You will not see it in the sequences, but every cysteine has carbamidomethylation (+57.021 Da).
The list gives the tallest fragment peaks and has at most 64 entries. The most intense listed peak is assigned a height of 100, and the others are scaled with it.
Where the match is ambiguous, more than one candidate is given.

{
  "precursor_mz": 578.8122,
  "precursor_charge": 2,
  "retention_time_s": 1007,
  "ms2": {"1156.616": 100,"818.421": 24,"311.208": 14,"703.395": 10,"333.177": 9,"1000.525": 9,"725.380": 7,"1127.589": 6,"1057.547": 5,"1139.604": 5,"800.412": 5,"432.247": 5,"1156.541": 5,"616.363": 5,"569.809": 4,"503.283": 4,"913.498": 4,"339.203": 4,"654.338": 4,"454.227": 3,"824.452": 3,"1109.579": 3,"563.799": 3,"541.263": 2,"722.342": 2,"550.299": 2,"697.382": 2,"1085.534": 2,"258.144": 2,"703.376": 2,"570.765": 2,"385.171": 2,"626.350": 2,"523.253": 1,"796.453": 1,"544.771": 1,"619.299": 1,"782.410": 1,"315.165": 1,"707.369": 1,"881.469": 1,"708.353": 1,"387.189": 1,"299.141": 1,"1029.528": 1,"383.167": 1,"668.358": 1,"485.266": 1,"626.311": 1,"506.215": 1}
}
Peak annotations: {"258.144": "y2-H2O", "311.208": "a4", "315.165": "y3-H2O", "333.177": "y3", "339.203": "b4", "385.171": "int(S[-18.0106]LDS)", "387.189": "int(DSLA)", "432.247": "y4", "454.227": "b5", "485.266": "y5-H2O", "503.283": "y5", "523.253": "b6-H2O", "541.263": "b6", "550.299": "y11^2", "569.809": "p-H2O^2", "616.363": "y6", "626.350": "a7", "654.338": "b7", "697.382": "a8", "703.395": "y7", "707.369": "b8-H2O", "725.380": "b8", "796.453": "a9", "800.412": "y8-H2O", "818.421": "y8", "824.452": "b9", "881.469": "b10", "913.498": "y9-H2O", "1000.525": "y10", "1156.616": "p"}
Candidates:
  GVS[-18.0106]LDSLAVGEK, probability 0.40
  GVSLD[-18.0106]SLAVGEK, probability 0.30
Localization is not certain.
Measured neutral mass: 1155.610 Da

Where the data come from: Sample source (organism): Akkermansia muciniphila ATCC BAA-835. Sample conditions: strain: ATCC BAA-835; treatment: monoculture; medium: BHI base medium; material: cell pellet; time: 24 h. Proteins were subjected to digestion with trypsin. Measured on timsTOF Pro.